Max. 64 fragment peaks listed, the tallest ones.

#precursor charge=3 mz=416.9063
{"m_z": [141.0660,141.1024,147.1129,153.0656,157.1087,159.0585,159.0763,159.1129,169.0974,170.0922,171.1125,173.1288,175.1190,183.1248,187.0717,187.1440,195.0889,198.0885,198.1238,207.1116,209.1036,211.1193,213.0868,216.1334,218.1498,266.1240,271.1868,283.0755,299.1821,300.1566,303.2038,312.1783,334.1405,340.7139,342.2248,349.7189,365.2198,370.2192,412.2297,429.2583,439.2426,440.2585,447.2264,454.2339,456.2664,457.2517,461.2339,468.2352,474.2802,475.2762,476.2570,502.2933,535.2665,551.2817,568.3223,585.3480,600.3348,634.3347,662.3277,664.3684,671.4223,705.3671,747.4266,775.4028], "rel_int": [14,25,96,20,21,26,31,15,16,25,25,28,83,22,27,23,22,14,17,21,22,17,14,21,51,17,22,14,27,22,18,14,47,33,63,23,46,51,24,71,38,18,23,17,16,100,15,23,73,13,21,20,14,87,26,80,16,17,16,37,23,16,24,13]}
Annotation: 147.1129: y1+, 218.1498: y2+, 365.2198: y3+, 551.2817: y5+, 664.3684: y6+, 299.1821: b3+, 370.2192: b4+, 457.2517: b5+, 585.3480: b6+, 349.7189: b7++, 211.1193: b2-NH3+, 439.2426: b5-H2O+, 568.3223: b6-NH3+, 340.7139: b7-H2O++, 271.1868: a3+, 342.2248: a4+, 429.2583: a5+, 141.0660: AS-H2O internal, 159.0763: AS internal, 171.1125: LG internal, 187.0717: GE internal, 198.1238: SK-H2O internal, 216.1334: SK internal, 300.1566: LGE internal, 334.1405: GEF internal, 447.2264: LGEF internal
Rank 1: RAAASKLGEFAK
P(correct): 99%
Formula: C55H93N17O16 | Calculated mass: 1247.6986 Da | Share of listed intensity explained: 57% | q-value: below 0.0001

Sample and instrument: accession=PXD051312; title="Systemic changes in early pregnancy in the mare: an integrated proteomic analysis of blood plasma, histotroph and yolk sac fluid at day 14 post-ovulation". Species sampled: Equus caballus. The sample was digested using trypsin. Ion dissociation was performed by HCD.